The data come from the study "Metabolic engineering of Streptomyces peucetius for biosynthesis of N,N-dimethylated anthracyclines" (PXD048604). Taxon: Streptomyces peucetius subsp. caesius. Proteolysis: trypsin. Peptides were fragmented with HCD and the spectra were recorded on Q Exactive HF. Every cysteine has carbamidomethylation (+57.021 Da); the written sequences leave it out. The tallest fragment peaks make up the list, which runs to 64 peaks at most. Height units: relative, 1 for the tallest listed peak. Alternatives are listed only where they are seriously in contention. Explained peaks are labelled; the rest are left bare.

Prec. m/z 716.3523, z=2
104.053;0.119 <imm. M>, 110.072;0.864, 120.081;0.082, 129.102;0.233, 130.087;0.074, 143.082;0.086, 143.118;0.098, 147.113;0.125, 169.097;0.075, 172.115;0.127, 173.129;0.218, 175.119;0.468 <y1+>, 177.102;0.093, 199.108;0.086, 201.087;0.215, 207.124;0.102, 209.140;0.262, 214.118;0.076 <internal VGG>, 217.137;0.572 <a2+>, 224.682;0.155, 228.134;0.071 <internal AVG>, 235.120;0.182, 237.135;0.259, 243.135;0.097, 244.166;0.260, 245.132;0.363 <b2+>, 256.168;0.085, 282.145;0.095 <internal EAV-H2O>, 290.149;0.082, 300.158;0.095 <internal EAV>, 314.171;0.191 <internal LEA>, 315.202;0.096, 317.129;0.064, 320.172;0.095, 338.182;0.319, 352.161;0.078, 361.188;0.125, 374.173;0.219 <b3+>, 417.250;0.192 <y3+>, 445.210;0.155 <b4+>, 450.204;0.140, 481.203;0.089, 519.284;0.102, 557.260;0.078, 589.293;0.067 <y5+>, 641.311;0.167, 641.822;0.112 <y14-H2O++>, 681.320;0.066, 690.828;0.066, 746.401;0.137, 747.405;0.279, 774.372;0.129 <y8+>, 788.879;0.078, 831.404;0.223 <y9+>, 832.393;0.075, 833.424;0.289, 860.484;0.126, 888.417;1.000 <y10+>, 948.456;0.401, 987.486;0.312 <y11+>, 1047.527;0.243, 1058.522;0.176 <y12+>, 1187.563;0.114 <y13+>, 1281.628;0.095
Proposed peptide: MLEAVGGGGAGDLER
Confidence: 0.99
Modifications: none | Theoretical neutral mass: 1430.6824 Da | Precursor mass error: +5.4 ppm | Bond coverage: 9 of 14 | Protein match: Uncharacterized protein (OGH68_27055, A0ABY6ICM6) | Protein positions: 1-15 | Precursor neutral mass: 1430.690 Da | Residues the ladder does not order: M1-L2, G8-A10, G11-D12, L13-E14